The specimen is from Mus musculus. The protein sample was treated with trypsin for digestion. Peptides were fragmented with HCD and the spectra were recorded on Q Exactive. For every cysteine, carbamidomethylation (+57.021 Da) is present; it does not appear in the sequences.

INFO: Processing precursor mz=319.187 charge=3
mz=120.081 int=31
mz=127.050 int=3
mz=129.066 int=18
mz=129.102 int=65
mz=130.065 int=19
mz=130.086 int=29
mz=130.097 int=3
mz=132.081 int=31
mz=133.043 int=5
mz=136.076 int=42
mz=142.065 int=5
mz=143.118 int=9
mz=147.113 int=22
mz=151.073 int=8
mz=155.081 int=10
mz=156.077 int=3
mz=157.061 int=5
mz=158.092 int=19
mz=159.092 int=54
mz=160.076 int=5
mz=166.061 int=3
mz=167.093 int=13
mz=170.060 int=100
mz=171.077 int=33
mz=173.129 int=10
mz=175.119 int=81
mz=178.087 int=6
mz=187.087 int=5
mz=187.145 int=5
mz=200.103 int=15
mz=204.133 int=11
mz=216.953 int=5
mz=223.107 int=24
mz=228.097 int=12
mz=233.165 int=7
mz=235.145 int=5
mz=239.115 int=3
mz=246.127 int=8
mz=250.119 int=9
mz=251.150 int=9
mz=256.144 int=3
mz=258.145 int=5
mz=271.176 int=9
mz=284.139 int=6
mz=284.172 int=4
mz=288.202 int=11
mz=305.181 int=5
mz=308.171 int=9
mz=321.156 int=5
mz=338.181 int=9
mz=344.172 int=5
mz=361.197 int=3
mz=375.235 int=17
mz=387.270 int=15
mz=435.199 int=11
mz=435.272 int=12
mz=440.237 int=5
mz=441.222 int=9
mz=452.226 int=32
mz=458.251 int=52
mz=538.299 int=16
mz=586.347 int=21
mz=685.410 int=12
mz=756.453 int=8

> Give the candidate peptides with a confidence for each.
{"AGAAVKPWR": "99%"}

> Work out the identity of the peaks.
ion	m/z
b(2)+	129.066
y(1)-NH3+	158.092
imm W	159.092
y(1)+	175.119
b(3)+	200.103
y(2)-NH3+	344.172
y(2)+	361.197
y(3)-H2O+	440.237
y(3)-NH3+	441.222
y(3)+	458.251
y(4)+	586.347
y(5)+	685.410
y(6)+	756.453

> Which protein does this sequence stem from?
Mucin-2 (Fcgbp, E9Q9C6), residues 2282 to 2290 (shared; other genes: 1).